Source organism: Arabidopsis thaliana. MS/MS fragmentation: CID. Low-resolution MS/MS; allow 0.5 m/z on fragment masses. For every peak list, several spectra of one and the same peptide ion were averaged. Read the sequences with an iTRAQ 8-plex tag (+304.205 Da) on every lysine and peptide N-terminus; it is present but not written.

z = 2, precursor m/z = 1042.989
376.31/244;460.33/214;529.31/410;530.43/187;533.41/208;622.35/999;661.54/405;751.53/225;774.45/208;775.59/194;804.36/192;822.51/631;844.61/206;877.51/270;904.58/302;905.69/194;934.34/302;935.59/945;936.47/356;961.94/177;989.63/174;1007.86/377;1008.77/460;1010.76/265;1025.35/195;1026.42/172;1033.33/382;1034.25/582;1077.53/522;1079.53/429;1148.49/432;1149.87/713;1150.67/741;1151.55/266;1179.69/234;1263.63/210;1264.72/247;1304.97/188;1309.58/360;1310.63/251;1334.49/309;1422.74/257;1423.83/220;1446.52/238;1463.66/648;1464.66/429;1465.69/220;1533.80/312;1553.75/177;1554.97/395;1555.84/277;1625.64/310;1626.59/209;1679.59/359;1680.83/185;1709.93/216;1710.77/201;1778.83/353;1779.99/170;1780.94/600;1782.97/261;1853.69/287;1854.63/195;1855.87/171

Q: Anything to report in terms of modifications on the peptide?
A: The answer is no.

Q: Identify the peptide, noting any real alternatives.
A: AMDEAIAAMNGMDLDGR
Conf.: 99%

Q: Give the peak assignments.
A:
| m/z | ion |
|---|---|
| 376.31 | b(1) |
| 460.33 | y(4) |
| 622.35 | b(3) |
| 751.53 | b(4) |
| 804.36 | b(5)-H2O |
| 822.51 | b(5) |
| 877.51 | y(8) |
| 935.59 | b(6) |
| 936.47 | b(6) 13C |
| 1008.77 | y(9) |
| 1034.25 | p-H2O++ |
| 1077.53 | b(8) |
| 1079.53 | y(10) |
| 1150.67 | y(11) |
| 1151.55 | y(11) 13C |
| 1263.63 | y(12) |
| 1334.49 | y(13) |
| 1463.66 | y(14) |
| 1464.66 | y(14) 13C |
| 1625.64 | b(13) |
| 1626.59 | b(13) 13C |
| 1709.93 | y(16) |
| 1710.77 | y(16) 13C |
| 1853.69 | b(15) |
| 1854.63 | b(15) 13C |

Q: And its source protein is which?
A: Glycine-rich RNA-binding protein RZ1A (RZ1A, Q9LIN3), residues 60 to 76.

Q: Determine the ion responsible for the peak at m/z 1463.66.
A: m/z 1463.66 is identified as y(14), representing the last 14 residues (EAIAAMNGMDLDGR), charge 1+.

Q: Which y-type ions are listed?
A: y4, y8, y9, y10, y11, y12, y13, y14 and y16.

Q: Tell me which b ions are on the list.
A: b1, b3, b4, b5, b6, b8, b13 and b15.